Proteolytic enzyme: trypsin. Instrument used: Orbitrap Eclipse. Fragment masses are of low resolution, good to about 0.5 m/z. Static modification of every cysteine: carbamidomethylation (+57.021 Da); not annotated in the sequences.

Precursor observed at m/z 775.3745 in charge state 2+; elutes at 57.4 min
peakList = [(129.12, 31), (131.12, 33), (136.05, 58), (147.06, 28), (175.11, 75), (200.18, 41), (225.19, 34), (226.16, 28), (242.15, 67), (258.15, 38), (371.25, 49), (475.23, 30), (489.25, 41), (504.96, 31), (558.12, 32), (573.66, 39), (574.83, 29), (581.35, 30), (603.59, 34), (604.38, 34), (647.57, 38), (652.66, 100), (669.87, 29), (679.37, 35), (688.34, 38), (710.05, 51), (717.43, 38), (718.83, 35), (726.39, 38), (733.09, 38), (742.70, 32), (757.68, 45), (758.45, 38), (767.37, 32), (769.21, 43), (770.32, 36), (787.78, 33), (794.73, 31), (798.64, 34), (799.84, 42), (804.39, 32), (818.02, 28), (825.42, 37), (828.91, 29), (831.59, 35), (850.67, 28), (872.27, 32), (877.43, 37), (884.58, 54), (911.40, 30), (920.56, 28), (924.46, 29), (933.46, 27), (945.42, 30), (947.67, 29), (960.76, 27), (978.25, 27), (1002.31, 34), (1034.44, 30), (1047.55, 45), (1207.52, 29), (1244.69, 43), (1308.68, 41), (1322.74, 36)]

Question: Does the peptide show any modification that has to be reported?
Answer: Yes. Reportable: oxidation on M5.

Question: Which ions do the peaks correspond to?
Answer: 147.06 is y1, 489.25 is y4, 604.38 is y5, 717.43 is y6, 804.39 is y7, 1308.68 is y11, 718.83 is y12(2+), 242.15 is b2, 371.25 is b3, 129.12 is y1-18, 581.35 is y10-18(2+), 225.19 is b2-17

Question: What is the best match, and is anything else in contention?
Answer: LQELM(+15.99)DSLDDNLK (0.99)

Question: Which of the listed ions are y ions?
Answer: y1, y4, y5, y6, y7, y11 and y12.

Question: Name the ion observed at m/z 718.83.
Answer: Ion y12(2+) is the peak at m/z 718.83: the last 12 residues (QELMDSLDDNLK), charge 2+.

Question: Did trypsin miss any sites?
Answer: Zero missed sites.

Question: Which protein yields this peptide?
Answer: Cyclic nucleotide-binding domain-containing protein (TGME49_219070, S8EN17), residues 207 to 219.